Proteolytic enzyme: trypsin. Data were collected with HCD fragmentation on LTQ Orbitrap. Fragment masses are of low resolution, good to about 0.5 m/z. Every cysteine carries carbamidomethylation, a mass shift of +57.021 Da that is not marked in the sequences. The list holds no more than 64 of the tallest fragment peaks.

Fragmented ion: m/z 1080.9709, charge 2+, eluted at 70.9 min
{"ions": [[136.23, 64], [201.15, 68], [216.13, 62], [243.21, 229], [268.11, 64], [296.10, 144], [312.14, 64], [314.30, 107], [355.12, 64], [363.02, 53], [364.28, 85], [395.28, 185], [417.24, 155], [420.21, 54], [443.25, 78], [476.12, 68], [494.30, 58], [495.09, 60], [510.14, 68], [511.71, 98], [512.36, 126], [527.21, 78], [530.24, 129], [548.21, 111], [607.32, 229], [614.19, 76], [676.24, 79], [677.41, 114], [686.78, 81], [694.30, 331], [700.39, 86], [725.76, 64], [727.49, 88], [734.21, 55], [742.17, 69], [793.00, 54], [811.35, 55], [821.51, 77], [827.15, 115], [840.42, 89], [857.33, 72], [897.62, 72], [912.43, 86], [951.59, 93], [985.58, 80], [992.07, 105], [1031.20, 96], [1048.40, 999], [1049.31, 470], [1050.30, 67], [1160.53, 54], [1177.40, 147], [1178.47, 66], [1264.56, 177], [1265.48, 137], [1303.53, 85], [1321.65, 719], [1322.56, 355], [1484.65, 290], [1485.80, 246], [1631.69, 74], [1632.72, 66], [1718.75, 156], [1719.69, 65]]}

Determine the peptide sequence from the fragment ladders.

A precursor at m/z 1080.9709 with charge 2+ means a neutral mass of 2159.927 Da.

Stepping through the y ions from the C-terminus, beginning from water plus a proton (19.018):
y 395.28: +376.26 = a gap (residues unknown)
y 510.14: +114.86 = D
y 607.32: +97.18 = P
y 694.30: +86.98 = S
y 951.59: +257.29 = perhaps A + W, or C(+57.02) + P, or E + K/Q, or R + T (order unknown)
y 1048.40: +96.81 = P
y 1177.40: +129.00 = E
y 1264.56: +87.16 = S
y 1321.65: +57.09 = G
y 1484.65: +163.00 = Y
y 1631.69: +147.04 = F
y 1718.75: +87.06 = S
Difference between MH+ and the last y ion: 442.18 = a gap (residues unknown)

b ions: N-terminus first, starting mass one proton (1.007):
b2 201.15: +200.14 = perhaps A + E, or L/I + S, or T + V (order unknown)
b3 314.30: +113.15 = L/I
b4 443.25: +128.95 = E
b5 530.24: +86.99 = S
b6 677.41: +147.17 = F
b7 840.42: +163.01 = Y
b8 897.62: +57.20 = G

Result: {200.14}LESFYGSEP{257.29}SPD{376.26}, incomplete where a mass is shown. L = Leu or Ile.

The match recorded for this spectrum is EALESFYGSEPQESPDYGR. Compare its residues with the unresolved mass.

200.14 Da is EA, whose residues add up to 200.080.
257.29 Da is QE, whose residues add up to 257.101.
376.26 Da is YGR, whose residues add up to 376.186.
Its calculated mass is 2159.928 Da, and the precursor gives 2159.927.

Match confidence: confident, 99%
Explained peaks: imm(Y) = 136.23; b2 = 201.15; b3-H2O = 296.10; b3 = 314.30; y3 = 395.28; b4 = 443.25; y4 = 510.14; b5-H2O = 512.36; b5 = 530.24; y5 = 607.32; y6-H2O = 676.24; b6 = 677.41; y6 = 694.30; b7 = 840.42; b8 = 897.62; y8 = 951.59; y9 = 1048.40; y9 M+1 = 1049.31; y10-NH3 = 1160.53; y10 = 1177.40; y10 M+1 = 1178.47; y11 = 1264.56; y11 M+1 = 1265.48; y12-H2O = 1303.53; y12 = 1321.65; y12 M+1 = 1322.56; y13 = 1484.65; y13 M+1 = 1485.80; y14 = 1631.69; y14 M+1 = 1632.72; y15 = 1718.75; y15 M+1 = 1719.69